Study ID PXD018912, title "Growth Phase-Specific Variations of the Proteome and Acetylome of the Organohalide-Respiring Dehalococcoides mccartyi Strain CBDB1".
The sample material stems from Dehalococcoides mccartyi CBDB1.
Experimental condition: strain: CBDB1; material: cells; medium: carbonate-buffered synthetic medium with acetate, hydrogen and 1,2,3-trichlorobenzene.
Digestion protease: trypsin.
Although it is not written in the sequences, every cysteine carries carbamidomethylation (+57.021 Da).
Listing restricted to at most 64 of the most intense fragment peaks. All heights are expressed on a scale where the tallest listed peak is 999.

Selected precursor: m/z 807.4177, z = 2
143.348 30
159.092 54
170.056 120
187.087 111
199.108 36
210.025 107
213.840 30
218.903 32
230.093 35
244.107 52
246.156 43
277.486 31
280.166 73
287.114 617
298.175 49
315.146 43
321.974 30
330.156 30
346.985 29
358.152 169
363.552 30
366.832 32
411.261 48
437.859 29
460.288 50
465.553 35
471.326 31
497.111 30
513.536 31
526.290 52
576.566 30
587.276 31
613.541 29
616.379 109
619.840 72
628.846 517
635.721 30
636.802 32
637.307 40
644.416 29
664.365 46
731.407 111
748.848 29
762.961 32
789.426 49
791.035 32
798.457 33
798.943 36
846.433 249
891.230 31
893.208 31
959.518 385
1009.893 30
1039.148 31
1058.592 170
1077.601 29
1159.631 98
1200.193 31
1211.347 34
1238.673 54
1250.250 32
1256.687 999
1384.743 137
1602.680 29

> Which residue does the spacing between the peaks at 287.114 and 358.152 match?
The residue matching the gap of 71.038 is alanine (A), residue mass 71.037.

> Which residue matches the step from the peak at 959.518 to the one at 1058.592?
For a gap of 99.074, the match is valine (V), with residue mass 99.068.

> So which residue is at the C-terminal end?
R = arginine.

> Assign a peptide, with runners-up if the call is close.
(+43.01)-WGAPTVIDDGVTIAR 0.90

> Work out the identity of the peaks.
1256.687  y12+
287.114  b2+
628.846  y12++
959.518  y9+
846.433  y8+
1058.592  y10+
358.152  b3+
1384.743  y14+
731.407  y7+
616.379  y6+
1159.631  y11+
280.166  internal PTV-H2O
619.840  y12-H2O++
1238.673  y12-H2O+
159.092  imm(W)
526.290  internal PTVID
460.288  y4+
298.175  internal PTV
411.261  internal PTVI
664.365  y13++
246.156  y2+
637.307  b6-H2O+
199.108  internal PT
230.093  b1+
330.156  a3+

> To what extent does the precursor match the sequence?
Theory gives m/z 807.4177; the error is then 0.0 ppm.

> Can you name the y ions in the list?
y2, y4, y6, y7, y8, y9, y10, y11, y12, y13 and y14.